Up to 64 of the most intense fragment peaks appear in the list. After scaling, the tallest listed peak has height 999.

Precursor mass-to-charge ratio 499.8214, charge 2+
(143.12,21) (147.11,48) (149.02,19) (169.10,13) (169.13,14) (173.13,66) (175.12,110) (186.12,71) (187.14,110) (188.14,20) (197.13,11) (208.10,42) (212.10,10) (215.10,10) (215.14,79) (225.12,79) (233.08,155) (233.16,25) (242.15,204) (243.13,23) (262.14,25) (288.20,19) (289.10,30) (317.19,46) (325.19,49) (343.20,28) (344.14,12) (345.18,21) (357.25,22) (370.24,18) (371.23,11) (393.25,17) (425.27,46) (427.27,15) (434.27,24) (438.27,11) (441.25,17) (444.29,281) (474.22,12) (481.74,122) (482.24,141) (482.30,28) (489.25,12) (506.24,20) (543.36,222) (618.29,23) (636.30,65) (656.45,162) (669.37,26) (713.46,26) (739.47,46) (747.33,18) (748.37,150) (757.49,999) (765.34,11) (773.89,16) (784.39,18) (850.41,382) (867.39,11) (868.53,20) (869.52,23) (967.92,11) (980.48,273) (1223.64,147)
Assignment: LQTLVGVLR, probability 99%
Mods: none
Mass error: -0.2 ppm
Bond coverage: 6 of 8
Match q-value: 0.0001
From protein: Cerebellar degeneration-related protein 2-like (Cdr2l, A2A6T1)
Protein's organism: Mus musculus
Order not shown by the fragments: L1-Q2, G6-V7
Marked peaks: 757.49 y7 | 444.29 y4 | 543.36 y5 | 242.15 b2 | 656.45 y6 | 187.14 internal-TL-CO | 175.12 y1 | 215.14 internal-TL | 225.12 b2-NH3 | 325.19 b3-H2O | 343.20 b3 | 434.27 y8-H2O 2+ | 868.53 y8-NH3 | 288.20 y2 | 370.24 y3-NH3 | 427.27 y4-NH3 | 371.23 internal-TLVG | 197.13 internal-TL-H2O | 438.27 b4-H2O

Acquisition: The sample originates from Mus musculus. Sample details: material: RNA pull-down eluate from differentiated neuronal cell lysate; extract: desthiobiotinylated RNA affinity purification. Enzyme used for proteolysis: trypsin. Mass spectrometer used: Q Exactive HF. Note that fragments of known charge are reported as if singly charged.